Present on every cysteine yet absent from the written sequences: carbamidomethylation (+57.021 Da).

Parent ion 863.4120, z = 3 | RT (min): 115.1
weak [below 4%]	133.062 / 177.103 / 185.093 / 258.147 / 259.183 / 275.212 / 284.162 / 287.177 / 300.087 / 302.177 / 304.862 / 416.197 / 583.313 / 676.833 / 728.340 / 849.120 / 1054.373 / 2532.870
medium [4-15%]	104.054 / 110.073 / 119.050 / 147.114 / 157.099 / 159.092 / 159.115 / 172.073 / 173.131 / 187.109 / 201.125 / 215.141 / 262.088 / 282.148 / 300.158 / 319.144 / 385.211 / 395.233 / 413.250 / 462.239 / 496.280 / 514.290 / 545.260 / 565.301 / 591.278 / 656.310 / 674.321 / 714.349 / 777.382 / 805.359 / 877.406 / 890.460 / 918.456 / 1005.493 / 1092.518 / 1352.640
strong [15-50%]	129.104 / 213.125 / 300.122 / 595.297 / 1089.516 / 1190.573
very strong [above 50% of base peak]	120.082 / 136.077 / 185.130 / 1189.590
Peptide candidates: {"[Delta:H(2)C(2)]-SVSLTCMINGFYPSDISVEWEK": "85%"}
Modified residues: an acetaldehyde adduct on the N-terminus; Share of listed intensity explained: 84%; Bond coverage: 17 of 21; Residues whose order the peaks leave open: S1-V2, N9-G10, S17-V18, W20-E21
Labelled peaks: imm. M 104.054, imm. F 120.082, y1-H2O 129.104, imm. Y 136.077, y1 147.114, internal-PS-CO 157.099, imm. W 159.092, internal-VS-CO 159.115, internal-NG 172.073, internal-SL-CO 173.131, internal-PS 185.093, a2 185.130, internal-VS 187.109, internal-SL 201.125, b2 213.125, internal-LT 215.141, y2-H2O 258.147, internal-TC 262.088, b3-H2O 282.148, internal-PSD 300.122, b3 300.158, internal-NGF 319.144, b4-H2O 395.233, b4 413.250, internal-MING 416.197, y3 462.239, b5-H2O 496.280, b5 514.290, y4 591.278, y10²⁺ 595.297, b6-H2O 656.310, b6 674.321, y11²⁺ 676.833, y6 777.382, b7 805.359, y7 890.460, b8 918.456, y8 1005.493, b10 1089.516, y9 1092.518, y10 1189.590, y11 1352.640

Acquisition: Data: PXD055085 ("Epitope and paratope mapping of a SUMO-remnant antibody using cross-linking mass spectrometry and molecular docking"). Sample origin: Oryctolagus sp. 'Rabbit_OD'. The study characterises a rabbit SUMO-remnant antibody that enriches peptides carrying the NQTGG remnant. It uses de novo sequencing of the antibody after digestion with different proteases, and cross-linking of the antibody with NQTGG-containing peptides, to map the paratope and key residues in the complementarity-determining regions. Recorded for this sample: material: purified SUMO-remnant antibody; treatment: cross-linked with NQTGG peptide (DSS). Peptides were produced with trypsin as the protease.